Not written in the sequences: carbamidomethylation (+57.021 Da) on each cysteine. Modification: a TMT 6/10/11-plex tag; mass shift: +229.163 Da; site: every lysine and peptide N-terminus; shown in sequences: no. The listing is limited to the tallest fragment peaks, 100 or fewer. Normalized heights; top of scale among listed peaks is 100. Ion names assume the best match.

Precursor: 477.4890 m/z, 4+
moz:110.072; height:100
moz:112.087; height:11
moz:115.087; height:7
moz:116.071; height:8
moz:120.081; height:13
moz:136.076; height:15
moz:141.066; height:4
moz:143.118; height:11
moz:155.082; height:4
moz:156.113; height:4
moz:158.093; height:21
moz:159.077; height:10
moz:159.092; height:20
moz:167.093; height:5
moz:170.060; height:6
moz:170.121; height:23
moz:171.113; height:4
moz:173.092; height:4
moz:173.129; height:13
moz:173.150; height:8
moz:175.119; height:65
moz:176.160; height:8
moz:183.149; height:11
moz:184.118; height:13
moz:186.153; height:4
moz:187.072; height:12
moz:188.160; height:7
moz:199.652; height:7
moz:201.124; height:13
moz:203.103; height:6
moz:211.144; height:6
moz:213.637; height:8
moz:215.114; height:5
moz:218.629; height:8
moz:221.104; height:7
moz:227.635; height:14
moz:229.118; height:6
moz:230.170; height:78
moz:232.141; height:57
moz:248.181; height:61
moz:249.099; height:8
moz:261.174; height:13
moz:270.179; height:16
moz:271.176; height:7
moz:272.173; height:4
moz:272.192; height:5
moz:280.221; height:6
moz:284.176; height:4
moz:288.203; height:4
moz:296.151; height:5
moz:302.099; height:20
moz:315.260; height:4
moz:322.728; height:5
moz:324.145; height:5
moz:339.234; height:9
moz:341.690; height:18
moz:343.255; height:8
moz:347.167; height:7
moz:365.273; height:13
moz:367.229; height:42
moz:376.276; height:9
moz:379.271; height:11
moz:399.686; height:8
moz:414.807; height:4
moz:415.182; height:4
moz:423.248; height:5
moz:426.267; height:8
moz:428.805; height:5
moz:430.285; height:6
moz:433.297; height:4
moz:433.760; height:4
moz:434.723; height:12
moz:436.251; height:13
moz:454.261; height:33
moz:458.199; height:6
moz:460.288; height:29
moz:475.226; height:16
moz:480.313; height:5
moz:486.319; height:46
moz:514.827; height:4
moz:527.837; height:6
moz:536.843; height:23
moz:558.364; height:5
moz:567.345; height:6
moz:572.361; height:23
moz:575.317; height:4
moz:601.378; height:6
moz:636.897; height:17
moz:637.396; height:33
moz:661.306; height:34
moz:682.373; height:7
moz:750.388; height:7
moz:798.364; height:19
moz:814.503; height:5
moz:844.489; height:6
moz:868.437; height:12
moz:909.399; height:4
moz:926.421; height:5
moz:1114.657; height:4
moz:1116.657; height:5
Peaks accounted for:
m/z 110.072: immonium H
m/z 112.087: immonium R-NH3
m/z 158.093: y1-NH3
m/z 159.077: internal DA-CO
m/z 159.092: immonium W
m/z 173.129: internal SL-CO
m/z 175.119: y1
m/z 184.118: b1²⁺
m/z 187.072: internal DA
m/z 201.124: internal SL
m/z 215.114: y2-NH3
m/z 218.629: b2-H2O²⁺
m/z 227.635: b2²⁺
m/z 229.118: internal LD
m/z 230.170: cleaved tag
m/z 232.141: y2
m/z 284.176: b3²⁺
m/z 296.151: internal HW-CO
m/z 302.099: internal DAD
m/z 324.145: internal HW
m/z 339.234: a1
m/z 341.690: b4²⁺
m/z 347.167: y3
m/z 367.229: b1
m/z 399.686: y6²⁺
m/z 415.182: internal LDAD
m/z 426.267: a2
m/z 434.723: b6²⁺
m/z 436.251: b2-H2O
m/z 454.261: b2
m/z 458.199: y4-NH3
m/z 475.226: y4
m/z 567.345: b3
m/z 661.306: y5
m/z 682.373: b4
m/z 798.364: y6
m/z 868.437: b6
m/z 909.399: y7-NH3
m/z 926.421: y7
Call: HSLDADLQHWQDGR
Certainty: secure
Formula: C79[13C]4H124N25[15N]O26 | Mass error: -0.8 ppm | Share of listed intensity explained: 55% | Bonds covered: 12 of 13 | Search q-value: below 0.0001 | Order not shown by the fragments: A5-D6

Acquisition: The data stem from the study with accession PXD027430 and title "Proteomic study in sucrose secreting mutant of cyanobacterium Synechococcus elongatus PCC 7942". Species sampled: Synechococcus elongatus PCC 7942 = FACHB-805. Proteomic analysis of a Synechococcus elongatus PCC 7942 strain engineered for inducible sucrose secretion, to see how sucrose export changes the proteome. Samples were TMT-labelled and pooled, so the single run holds several conditions mixed together. Recorded for this sample: strain: PCC 7942. The proteins had been digested by trypsin. Spectrometer: Q Exactive HF.